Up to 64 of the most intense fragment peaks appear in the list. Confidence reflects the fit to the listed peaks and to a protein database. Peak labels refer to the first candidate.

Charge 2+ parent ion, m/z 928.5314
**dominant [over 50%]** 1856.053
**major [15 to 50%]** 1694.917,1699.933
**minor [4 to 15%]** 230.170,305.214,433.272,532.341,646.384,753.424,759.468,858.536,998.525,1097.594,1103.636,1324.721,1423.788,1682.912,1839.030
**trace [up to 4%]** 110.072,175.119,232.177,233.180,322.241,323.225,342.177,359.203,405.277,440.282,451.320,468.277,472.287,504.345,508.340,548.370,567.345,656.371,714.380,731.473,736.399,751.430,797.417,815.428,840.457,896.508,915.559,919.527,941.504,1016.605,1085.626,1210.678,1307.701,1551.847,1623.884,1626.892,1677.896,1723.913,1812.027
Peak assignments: {"prec": 1856.053, "b1": 433.272, "y10": 998.525, "y11": 1097.594, "y7": 753.424, "y13": 1324.721, "y14": 1423.788, "b3": 646.384, "b4": 759.468, "b5": 858.536, "b2": 532.341, "cleaved tag": 305.214, "b8": 1103.636, "y12": 1210.678, "y8": 840.457, "y3": 359.203, "y1": 175.119, "prec-H2O++": 919.527, "y7-NH3": 736.399, "b8-H2O": 1085.626, "b7": 1016.605, "a1": 405.277, "y3-NH3": 342.177, "a4": 731.473, "y9": 941.504, "b6": 915.559, "a2": 504.345, "y6": 656.371, "y4": 472.287, "y13-NH3": 1307.701}
Shortlist:
  (tmtpro)-QVNIVGTSPPSLPSR, 0.99
Modified residues: a TMTpro tag on the N-terminus
Elemental formula: C75[13C]7H139N21[15N]2O25
Mass error: -0.3 ppm
Matched intensity: 66%
Cleavages seen: 12 of 14
Protein match: Protein sidekick-2 isoform X1 (SDK2, A0A9F5MUD4)
Position in protein: 999-1013
Residues whose order the peaks leave open: P10-S11, P13-S14

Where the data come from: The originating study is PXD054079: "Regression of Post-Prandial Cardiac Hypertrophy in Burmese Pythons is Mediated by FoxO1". Derived from Python bivittatus. Sample details: material: heart ventricle tissue; mixed: pooled feeding timepoints (TMT multiplex). Peptides were generated by digestion with trypsin. Instrument = Q Exactive HF-X. Processing: isotope clusters collapsed and converted to charge 1; other peaks left as measured.